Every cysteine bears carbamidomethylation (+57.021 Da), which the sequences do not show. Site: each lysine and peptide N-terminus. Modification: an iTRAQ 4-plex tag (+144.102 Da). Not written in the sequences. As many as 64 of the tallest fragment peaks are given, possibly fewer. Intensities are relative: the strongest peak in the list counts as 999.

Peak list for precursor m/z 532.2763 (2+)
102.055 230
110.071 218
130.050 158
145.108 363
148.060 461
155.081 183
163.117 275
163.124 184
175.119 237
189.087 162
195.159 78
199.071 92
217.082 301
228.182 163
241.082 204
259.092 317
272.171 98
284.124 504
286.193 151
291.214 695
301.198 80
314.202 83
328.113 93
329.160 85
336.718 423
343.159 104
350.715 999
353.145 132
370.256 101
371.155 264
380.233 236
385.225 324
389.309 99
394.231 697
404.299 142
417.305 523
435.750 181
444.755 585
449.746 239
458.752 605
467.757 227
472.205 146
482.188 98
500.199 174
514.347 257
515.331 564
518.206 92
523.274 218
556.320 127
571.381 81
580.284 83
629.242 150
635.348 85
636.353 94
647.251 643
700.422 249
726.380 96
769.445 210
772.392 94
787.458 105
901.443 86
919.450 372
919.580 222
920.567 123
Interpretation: KPGESEE
Posterior probability: 99%
Mods: only the fixed ones; Calculated monoisotopic mass: 1062.5437 Da; Error: -5.3 ppm; Explained intensity: 49%; Bonds covered: 5 of 6; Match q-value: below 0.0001; Source protein: T-complex protein 1 subunit epsilon (Cct5, P80316); Taxon: Mus musculus; Measured neutral mass: 1062.538 Da; Stretches of unproven order: P2-G3
Fragment annotation: Imm-E 102.055, y(1)-H2O 130.050, whole tag 145.108, y(1) 148.060, y(2)-H2O 259.092, int PGE 284.124, b(4)²⁺ 350.715, int PGES 371.155, b(5)-H2O²⁺ 385.225, a(1) 389.309, b(5)²⁺ 394.231, b(1) 417.305, b(6)-H2O²⁺ 449.746, b(6)²⁺ 458.752, int PGESE 500.199, parent-H2O²⁺ 523.274, b(3) 571.381, y(6)-H2O 629.242, y(6) 647.251, b(4) 700.422, b(5)-H2O 769.445, b(5) 787.458

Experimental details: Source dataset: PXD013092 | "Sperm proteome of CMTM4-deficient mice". Taxonomy: Mus musculus. Recorded for this sample: material: sperm; itraq mix: Cmtm4 knockout and wild type. Enzymatic digestion was performed using trypsin. These spectra were measured on Q Exactive.